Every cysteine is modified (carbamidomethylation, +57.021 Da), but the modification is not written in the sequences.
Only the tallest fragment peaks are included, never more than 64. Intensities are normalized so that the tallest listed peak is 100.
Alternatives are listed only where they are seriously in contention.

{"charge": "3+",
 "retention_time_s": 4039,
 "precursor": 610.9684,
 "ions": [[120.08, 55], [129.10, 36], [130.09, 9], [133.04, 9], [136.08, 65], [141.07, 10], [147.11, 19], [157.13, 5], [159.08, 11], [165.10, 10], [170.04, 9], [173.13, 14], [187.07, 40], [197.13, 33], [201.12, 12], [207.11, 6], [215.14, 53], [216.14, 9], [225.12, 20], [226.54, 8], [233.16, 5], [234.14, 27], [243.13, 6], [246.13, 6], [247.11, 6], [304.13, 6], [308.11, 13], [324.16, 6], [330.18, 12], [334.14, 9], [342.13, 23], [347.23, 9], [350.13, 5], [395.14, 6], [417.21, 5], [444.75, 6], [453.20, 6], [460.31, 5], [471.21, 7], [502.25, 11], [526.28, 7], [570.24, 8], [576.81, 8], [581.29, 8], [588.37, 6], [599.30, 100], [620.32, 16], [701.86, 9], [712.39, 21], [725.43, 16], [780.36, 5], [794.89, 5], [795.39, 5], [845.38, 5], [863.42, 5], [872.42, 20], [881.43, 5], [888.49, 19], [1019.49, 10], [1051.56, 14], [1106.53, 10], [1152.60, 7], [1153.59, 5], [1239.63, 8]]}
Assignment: ELGEYSTYYHQLLSK - near certain
PTMs: none | Monoisotopic mass: 1829.8836 Da | Error: -0.1 ppm | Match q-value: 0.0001 | Protein's organism: Fervidobacterium pennivorans | Measured neutral mass: 1829.883 Da | Order not shown by the fragments: E1-L2, G3-E4
Fragment ions: 129.10: y1-18, 130.09: y1-17, 136.08: imm Y, 147.11: y1, 215.14: a2, 216.14: y2-18, 225.12: b2-18, 234.14: y2, 243.13: b2, 347.23: y3, 350.13: internal-GEY, 444.75: y7(2+), 460.31: y4, 526.28: y8(2+), 576.81: y9(2+), 588.37: y5, 620.32: y10(2+), 701.86: y11(2+), 725.43: y6, 794.89: y13(2+), 795.39: y13(2+) iso1, 888.49: y7, 1051.56: y8, 1152.60: y9, 1239.63: y10
Probable co-eluting peptide: LSFCLPPEEK (2+, m/z 610.30): 201.12: b2, 502.25: y4, 599.30: y5, 712.39: y6, 872.42: y7, 1019.49: y8

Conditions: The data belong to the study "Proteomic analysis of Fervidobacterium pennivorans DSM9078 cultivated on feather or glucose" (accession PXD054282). Sample: Fervidobacterium pennivorans DSM 9078. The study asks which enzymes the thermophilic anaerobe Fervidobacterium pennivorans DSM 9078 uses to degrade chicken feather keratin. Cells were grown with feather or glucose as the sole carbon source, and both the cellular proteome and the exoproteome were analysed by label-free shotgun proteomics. Sample details: strain: DSM 9078; genome: CP003260. The peptides result from digestion with trypsin. Note that the instrument was Orbitrap Exploris 480.